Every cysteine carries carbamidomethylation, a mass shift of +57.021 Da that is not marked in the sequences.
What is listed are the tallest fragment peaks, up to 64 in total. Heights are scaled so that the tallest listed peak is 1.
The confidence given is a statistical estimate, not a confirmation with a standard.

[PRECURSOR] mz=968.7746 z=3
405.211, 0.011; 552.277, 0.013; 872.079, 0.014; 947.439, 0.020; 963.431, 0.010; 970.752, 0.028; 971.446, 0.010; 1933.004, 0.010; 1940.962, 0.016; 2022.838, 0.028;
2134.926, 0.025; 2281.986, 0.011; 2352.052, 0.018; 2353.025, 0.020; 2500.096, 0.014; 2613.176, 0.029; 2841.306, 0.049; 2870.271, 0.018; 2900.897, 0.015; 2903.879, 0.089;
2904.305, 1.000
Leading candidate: YQLFAFISHMGTSTM[Oxidation]CGHYVCHIK, 30%; else YQLFAFISHM[Oxidation]GTSTMCGHYVCHIK, 30%; else other, 40%
Marked peaks under the best match:
y18 2134.926
y19 2281.986
y20 2353.025
y21 2500.096
y22 2613.176
b3 405.211
b4 552.277
p-CH4SO+++ 947.439
p 2904.305

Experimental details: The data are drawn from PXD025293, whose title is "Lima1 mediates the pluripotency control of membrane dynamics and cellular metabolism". Material from Mus musculus was analysed. Recorded for this sample: treatment: proximity-dependent biotinylation of Lima1 interactors; extract: anti-biotin antibody enrichment of biotinylated peptides. Proteins were subjected to digestion with trypsin. The instrument was timsTOF Pro. The peak lists were processed by MaxQuant, which moves fragments of known charge to their 1+ m/z.